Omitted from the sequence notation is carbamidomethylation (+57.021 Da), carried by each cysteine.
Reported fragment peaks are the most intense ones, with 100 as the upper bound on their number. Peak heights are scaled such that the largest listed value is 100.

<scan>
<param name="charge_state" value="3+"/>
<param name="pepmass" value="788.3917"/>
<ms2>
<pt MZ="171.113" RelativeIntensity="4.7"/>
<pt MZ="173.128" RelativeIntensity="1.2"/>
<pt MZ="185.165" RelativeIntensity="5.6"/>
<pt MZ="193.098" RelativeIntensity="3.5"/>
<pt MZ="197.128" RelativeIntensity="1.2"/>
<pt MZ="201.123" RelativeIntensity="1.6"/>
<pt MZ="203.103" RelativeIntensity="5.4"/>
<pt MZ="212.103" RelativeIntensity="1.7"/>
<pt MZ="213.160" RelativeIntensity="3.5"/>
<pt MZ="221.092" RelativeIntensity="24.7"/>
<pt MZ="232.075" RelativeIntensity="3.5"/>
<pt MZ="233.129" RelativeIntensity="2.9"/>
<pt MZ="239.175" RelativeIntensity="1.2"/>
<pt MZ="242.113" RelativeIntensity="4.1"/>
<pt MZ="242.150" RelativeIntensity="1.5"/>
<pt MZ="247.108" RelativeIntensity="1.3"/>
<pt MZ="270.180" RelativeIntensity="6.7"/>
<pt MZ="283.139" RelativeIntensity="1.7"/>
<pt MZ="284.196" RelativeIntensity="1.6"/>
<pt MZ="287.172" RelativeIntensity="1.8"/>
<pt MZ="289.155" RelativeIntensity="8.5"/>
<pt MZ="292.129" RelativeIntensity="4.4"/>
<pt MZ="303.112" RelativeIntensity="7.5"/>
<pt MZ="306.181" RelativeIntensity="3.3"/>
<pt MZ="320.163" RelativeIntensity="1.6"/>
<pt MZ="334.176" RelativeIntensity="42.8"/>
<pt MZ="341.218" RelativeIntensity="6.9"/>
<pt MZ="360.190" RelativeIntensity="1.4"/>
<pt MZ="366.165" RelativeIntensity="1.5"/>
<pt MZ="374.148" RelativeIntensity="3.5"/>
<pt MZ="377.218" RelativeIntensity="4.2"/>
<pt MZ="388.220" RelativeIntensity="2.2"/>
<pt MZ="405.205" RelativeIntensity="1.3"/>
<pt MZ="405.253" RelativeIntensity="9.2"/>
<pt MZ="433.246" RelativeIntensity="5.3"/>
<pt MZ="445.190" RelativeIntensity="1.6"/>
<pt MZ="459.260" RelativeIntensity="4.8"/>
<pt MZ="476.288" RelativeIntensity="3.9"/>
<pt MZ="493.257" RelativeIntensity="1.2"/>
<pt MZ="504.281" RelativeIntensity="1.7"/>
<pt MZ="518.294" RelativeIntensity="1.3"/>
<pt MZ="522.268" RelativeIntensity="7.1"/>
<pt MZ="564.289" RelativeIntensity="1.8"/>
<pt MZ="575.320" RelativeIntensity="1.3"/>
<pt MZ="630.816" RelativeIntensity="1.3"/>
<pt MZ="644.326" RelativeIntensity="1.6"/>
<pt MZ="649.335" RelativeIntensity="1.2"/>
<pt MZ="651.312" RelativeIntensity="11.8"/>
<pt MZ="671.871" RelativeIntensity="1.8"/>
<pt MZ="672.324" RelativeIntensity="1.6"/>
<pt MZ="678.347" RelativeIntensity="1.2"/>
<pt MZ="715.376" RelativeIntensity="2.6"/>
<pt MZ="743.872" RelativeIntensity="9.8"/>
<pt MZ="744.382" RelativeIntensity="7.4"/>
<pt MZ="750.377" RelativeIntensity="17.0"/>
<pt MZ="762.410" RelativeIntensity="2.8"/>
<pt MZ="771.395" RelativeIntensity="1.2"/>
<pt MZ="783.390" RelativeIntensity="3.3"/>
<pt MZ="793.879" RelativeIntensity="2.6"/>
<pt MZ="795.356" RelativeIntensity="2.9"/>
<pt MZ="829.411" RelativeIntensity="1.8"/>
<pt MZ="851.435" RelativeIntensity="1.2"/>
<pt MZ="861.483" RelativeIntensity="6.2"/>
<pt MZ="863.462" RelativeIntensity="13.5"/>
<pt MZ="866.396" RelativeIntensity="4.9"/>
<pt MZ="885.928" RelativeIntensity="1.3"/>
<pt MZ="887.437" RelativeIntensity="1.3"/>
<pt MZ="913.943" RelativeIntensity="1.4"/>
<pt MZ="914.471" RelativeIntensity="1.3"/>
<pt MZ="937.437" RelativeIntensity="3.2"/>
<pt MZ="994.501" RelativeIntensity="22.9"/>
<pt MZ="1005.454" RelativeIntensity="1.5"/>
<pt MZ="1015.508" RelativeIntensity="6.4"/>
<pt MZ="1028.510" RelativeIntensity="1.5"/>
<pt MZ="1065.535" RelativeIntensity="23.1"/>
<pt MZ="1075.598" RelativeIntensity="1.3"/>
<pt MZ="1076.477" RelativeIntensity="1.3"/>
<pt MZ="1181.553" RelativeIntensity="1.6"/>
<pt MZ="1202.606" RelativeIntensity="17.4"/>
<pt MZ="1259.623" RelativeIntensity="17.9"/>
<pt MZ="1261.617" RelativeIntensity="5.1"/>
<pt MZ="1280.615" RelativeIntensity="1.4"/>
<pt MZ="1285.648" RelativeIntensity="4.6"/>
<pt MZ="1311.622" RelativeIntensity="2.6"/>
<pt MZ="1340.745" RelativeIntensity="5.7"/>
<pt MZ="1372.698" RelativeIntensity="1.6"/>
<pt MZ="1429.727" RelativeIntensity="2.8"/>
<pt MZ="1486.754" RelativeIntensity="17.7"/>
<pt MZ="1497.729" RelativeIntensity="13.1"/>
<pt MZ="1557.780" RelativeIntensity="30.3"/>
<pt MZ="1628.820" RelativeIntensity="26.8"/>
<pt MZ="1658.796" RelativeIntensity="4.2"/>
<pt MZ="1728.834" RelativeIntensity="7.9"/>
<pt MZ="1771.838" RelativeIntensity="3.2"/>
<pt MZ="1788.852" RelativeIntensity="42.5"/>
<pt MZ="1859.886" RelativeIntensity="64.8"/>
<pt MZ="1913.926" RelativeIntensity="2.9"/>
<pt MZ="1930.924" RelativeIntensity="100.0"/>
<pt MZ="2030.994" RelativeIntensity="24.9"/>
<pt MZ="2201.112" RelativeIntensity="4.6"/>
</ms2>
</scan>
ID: YGLVAACAAGGLGHAMIVERYPS (confidence 0.99)
Modified residues: only the fixed ones | Calculated monoisotopic mass: 2362.1562 Da | Share of listed intensity explained: 75% | Bond coverage: 20 of 22 | From protein: Trifunctional enzyme subunit beta, mitochondrial (NEMVEDRAFT_v1g120584, A7SJI9)
Labelled peaks:
203.103	y2
366.165	y3
522.268	y4
651.312	y5
750.377	y6
863.462	y7
994.501	y8
1065.535	y9
1202.606	y10
1259.623	y11
1372.698	y12
1429.727	y13
715.376	y13²⁺
1486.754	y14
743.872	y14²⁺
1557.780	y15
1628.820	y16
1788.852	y17
1859.886	y18
1930.924	y19
1015.508	y20²⁺
221.092	b2
334.176	b3
433.246	b4
504.281	b5
575.320	b6
678.347	y12-NH3²⁺
1771.838	y17-NH3
885.928	y17-H2O²⁺
1913.926	y19-NH3
1280.615	b14-H2O
193.098	a2
306.181	a3
476.288	a5
171.113	GL internal
185.165	LV-CO internal
213.160	LV internal
232.075	AC internal
242.150	VAA internal
270.180	GLV internal
284.196	LVA internal
303.112	AAC internal
341.218	GLVA internal
374.148	AACA internal

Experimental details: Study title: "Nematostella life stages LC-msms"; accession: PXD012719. Organism: Nematostella vectensis. Digestion enzyme: trypsin. Instrument used: Q Exactive. Peaks come from MaxQuant's processed lists, in which most multiply charged fragments are given as 1+.